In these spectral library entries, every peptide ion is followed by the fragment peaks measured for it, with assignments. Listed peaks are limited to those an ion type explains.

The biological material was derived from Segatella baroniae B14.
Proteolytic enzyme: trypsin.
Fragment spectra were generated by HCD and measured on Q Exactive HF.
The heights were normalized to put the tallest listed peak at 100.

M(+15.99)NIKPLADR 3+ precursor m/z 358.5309
1. 699.413 | 1 y6
2. 571.320 | 20 y5
3. 474.267 | 7 y4
4. 398.241 | 2 y7-NH3 2+
5. 361.183 | 15 y3
6. 352.855 | 1 prec-NH3 3+
7. 350.213 | 3 y6 2+
8. 337.197 | 4 prec-CH4SO 3+
9. 311.170 | 1 b3-CH4SO
10. 290.147 | 3 y2
11. 262.085 | 1 b2
12. 198.088 | 1 b2-CH4SO
13. 175.119 | 13 y1
14. 158.093 | 2 y1-NH3
15. 129.113 | 1 imm. R
16. 104.053 | 1 imm. M
17. 87.056 | 3 imm. N
18. 86.097 | 100 imm. L/I
19. 84.081 | 19 imm. K-NH3
ID confidence: 0.99

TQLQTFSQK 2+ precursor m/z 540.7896
1. 962.494 | 7 y8-NH3
2. 851.463 | 63 y7
3. 833.454 | 5 y7-H2O
4. 738.379 | 24 y6
5. 721.354 | 20 y6-NH3
6. 720.367 | 7 y6-H2O
7. 610.320 | 38 y5
8. 593.299 | 2 y5-NH3
9. 592.304 | 3 y5-H2O
10. 509.273 | 18 y4
11. 491.262 | 2 y4-H2O
12. 490.267 | 1 y8 2+
13. 481.258 | 10 y8-H2O 2+
14. 464.215 | 4 int(QTFS)
15. 454.230 | 3 b4-NH3
16. 362.203 | 29 y3
17. 360.686 | 2 y6-H2O 2+
18. 345.179 | 2 y3-NH3
19. 343.198 | 13 b3
20. 336.155 | 2 int(TFS)
21. 326.172 | 2 b3-NH3
22. 325.187 | 8 b3-H2O
23. 275.171 | 8 y2
24. 258.144 | 9 y2-NH3
25. 257.161 | 5 y2-H2O
26. 249.124 | 5 int(TF)
27. 242.150 | 9 int(QL)
28. 230.114 | 100 b2
29. 221.128 | 2 int(TF-CO)
30. 216.098 | 5 int(SQ)
31. 214.155 | 3 int(QL-CO)
32. 213.087 | 4 b2-NH3
33. 212.103 | 13 b2-H2O
34. 202.119 | 8 a2
35. 147.113 | 16 y1
36. 130.087 | 8 y1-NH3
37. 129.102 | 23 y1-H2O
38. 120.081 | 6 imm. F
39. 101.071 | 12 imm. Q
40. 86.097 | 24 imm. L/I
41. 84.081 | 13 imm. K-NH3
42. 84.045 | 14 imm. Q-NH3
ID confidence: 0.99

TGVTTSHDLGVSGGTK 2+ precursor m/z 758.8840
1. 1370.663 | 5 b15
2. 1352.646 | 8 b15-H2O
3. 1269.608 | 12 b14
4. 1259.621 | 52 y13
5. 1241.609 | 10 y13-H2O
6. 1158.578 | 69 y12
7. 1155.568 | 7 b12
8. 1140.557 | 9 y12-H2O
9. 1137.552 | 6 b12-H2O
10. 1068.531 | 27 b11
11. 1057.527 | 89 y11
12. 1050.514 | 5 b11-H2O
13. 1040.531 | 9 a11
14. 1039.514 | 8 y11-H2O
15. 970.493 | 88 y10
16. 969.467 | 20 b10
17. 952.479 | 7 y10-H2O
18. 912.445 | 18 b9
19. 884.446 | 6 a9
20. 833.436 | 78 y9
21. 815.426 | 5 y9-H2O
22. 799.357 | 34 b8
23. 781.349 | 5 b8-H2O
24. 749.878 | 63 prec-H2O 2+
25. 718.410 | 53 y8
26. 708.361 | 29 y15 2+
27. 699.352 | 6 y15-H2O 2+
28. 684.335 | 11 b7
29. 679.849 | 31 y14 2+
30. 670.843 | 6 y14-H2O 2+
31. 666.327 | 10 b7-H2O
32. 656.335 | 11 a7
33. 630.315 | 100 y13 2+
34. 621.310 | 14 y13-H2O 2+
35. 605.326 | 51 y7
36. 579.790 | 31 y12 2+
37. 570.787 | 6 y12-H2O 2+
38. 548.303 | 12 y6
39. 547.269 | 4 b6
40. 529.266 | 31 y11 2+
41. 485.751 | 28 y10 2+
42. 460.241 | 6 b5
43. 449.235 | 67 y5
44. 442.231 | 12 b5-H2O
45. 441.172 | 5 int(TSHD)
46. 431.225 | 6 y5-H2O
47. 362.204 | 28 y4
48. 359.192 | 20 b4
49. 341.182 | 20 b4-H2O
50. 340.124 | 4 int(SHD)
51. 305.181 | 14 y3
52. 258.145 | 39 b3
53. 248.160 | 15 y2
54. 240.134 | 8 b3-H2O
55. 230.151 | 10 a3
56. 225.098 | 4 int(SH)
57. 201.123 | 9 int(VT)
58. 159.076 | 28 b2
59. 147.113 | 22 y1
60. 131.081 | 4 a2
61. 130.086 | 15 y1-NH3
62. 129.103 | 23 y1-H2O
63. 110.072 | 5 imm. H
ID confidence: 0.99

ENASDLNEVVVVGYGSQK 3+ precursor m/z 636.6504
1. 1071.500 | 5 b10
2. 1054.468 | 4 b10-NH3
3. 1035.585 | 6 y10
4. 972.422 | 13 b9
5. 955.401 | 10 b9-NH3
6. 954.412 | 5 b9-H2O
7. 936.516 | 39 y9
8. 873.357 | 28 b8
9. 856.338 | 18 b8-NH3
10. 855.346 | 23 b8-H2O
11. 837.449 | 48 y8
12. 744.314 | 10 b7
13. 738.377 | 62 y7
14. 727.289 | 6 b7-NH3
15. 720.373 | 4 y7-H2O
16. 639.309 | 100 y6
17. 630.272 | 8 b6
18. 622.289 | 4 y6-NH3
19. 621.298 | 5 y6-H2O
20. 612.263 | 9 b6-H2O
21. 582.288 | 21 y5
22. 517.187 | 6 b5
23. 499.178 | 9 b5-H2O
24. 472.203 | 6 int(DLNE)
25. 419.224 | 21 y4
26. 401.213 | 4 y4-H2O
27. 362.203 | 12 y3
28. 357.178 | 3 int(LNE)
29. 343.162 | 6 int(DLN)
30. 297.119 | 13 b3-H2O
31. 275.171 | 6 y2
32. 258.145 | 9 y2-NH3
33. 257.160 | 5 y2-H2O
34. 244.093 | 12 b2
35. 229.117 | 3 int(DL)
36. 228.133 | 4 int(LN)
37. 226.082 | 13 b2-H2O
38. 221.092 | 3 int(GY)
39. 216.098 | 5 a2
40. 201.123 | 5 int(DL-CO)
41. 199.144 | 9 int(VV)
42. 193.097 | 4 int(GY-CO)
43. 171.149 | 14 int(VV-CO)
44. 147.113 | 8 y1
45. 136.076 | 9 imm. Y
ID confidence: 0.99